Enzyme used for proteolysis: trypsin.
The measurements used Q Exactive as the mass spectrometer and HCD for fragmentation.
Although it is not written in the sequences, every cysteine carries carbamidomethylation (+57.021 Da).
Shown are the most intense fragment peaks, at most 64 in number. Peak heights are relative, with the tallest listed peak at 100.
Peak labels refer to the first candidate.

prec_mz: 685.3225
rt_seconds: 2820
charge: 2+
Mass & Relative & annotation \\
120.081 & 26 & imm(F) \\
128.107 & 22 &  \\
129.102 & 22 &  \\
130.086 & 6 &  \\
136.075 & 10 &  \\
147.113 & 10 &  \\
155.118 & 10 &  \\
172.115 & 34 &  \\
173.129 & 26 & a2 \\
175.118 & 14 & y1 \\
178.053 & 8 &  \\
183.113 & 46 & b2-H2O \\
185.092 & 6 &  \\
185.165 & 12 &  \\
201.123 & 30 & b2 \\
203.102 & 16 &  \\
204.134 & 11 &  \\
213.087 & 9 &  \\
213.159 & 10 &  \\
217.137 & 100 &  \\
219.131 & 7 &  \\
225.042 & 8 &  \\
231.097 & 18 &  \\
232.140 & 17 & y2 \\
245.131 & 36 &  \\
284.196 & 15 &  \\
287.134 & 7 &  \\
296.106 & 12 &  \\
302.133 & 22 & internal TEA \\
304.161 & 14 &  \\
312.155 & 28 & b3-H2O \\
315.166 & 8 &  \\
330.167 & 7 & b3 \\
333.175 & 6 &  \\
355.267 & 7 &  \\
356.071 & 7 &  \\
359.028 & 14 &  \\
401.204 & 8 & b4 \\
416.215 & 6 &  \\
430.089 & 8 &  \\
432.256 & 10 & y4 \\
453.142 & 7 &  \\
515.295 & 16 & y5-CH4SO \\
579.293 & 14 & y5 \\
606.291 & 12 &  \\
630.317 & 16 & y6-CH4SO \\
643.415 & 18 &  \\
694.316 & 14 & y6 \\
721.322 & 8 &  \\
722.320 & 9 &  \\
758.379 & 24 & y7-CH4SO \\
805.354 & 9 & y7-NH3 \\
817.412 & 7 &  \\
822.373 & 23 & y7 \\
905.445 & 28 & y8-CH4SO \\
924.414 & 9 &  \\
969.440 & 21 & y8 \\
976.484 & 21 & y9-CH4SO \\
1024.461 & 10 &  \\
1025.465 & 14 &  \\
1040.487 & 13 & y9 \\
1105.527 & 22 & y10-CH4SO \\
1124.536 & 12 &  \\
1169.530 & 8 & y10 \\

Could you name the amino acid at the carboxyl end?
Arginine (R).

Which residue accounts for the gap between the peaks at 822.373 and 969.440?
Peak-to-peak difference 147.067; matches phenylalanine (F), residue mass 147.068.

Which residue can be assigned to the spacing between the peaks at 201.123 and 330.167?
The interval measures 129.044 and matches glutamate (E), residue mass 129.043.

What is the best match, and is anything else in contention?
VTEAFQDM[+15.9949]SIGR [0.99]

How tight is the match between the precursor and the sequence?
Calculated m/z: 685.3245; error: -2.9 ppm.

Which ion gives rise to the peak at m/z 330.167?
Peak m/z 330.167 -> b3: the first 3 residues (VTE), charge 1+.

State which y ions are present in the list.
y1, y2, y4, y5, y6, y7, y8, y9 and y10.

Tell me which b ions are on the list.
b2, b3 and b4.